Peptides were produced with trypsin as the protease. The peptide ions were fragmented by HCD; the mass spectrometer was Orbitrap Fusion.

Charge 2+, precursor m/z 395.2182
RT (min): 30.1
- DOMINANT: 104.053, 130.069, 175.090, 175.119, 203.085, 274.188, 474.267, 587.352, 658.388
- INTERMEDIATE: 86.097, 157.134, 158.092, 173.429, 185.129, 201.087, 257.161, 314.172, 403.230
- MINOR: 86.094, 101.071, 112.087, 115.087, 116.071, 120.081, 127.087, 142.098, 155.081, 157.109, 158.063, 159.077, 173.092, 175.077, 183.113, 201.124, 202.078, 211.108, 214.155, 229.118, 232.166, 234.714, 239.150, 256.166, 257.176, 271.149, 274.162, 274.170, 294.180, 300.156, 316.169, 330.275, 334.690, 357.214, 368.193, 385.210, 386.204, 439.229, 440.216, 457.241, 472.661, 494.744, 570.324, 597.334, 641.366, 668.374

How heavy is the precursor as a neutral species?
Neutral mass = 2 × (m/z − 1.00728) = 788.422 Da.

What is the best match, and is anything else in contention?
MALAEVR
Confidence in the match: firm
Also possible: none

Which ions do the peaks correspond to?
86.097 is immonium L/I; 104.053 is immonium M; 112.087 is immonium R-NH3; 157.109 is y1-H2O; 157.134 is internal-AL-CO; 158.092 is y1-NH3; 173.092 is internal-AE-CO; 175.090 is a2; 175.119 is y1; 185.129 is internal-AL; 201.087 is internal-AE; 201.124 is internal-EV-CO; 203.085 is b2; 211.108 is internal-EV-H2O; 229.118 is internal-EV; 256.166 is internal-ALA; 257.161 is y2-NH3; 274.188 is y2; 294.180 is y5^2; 300.156 is internal-AEV; 314.172 is internal-LAE; 316.169 is b3; 385.210 is internal-ALAE; 386.204 is y3-NH3; 403.230 is y3; 457.241 is y4-NH3; 474.267 is y4; 570.324 is y5-NH3; 587.352 is y5; 641.366 is y6-NH3; 658.388 is y6

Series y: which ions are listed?
y1, y2, y3, y4, y5 and y6.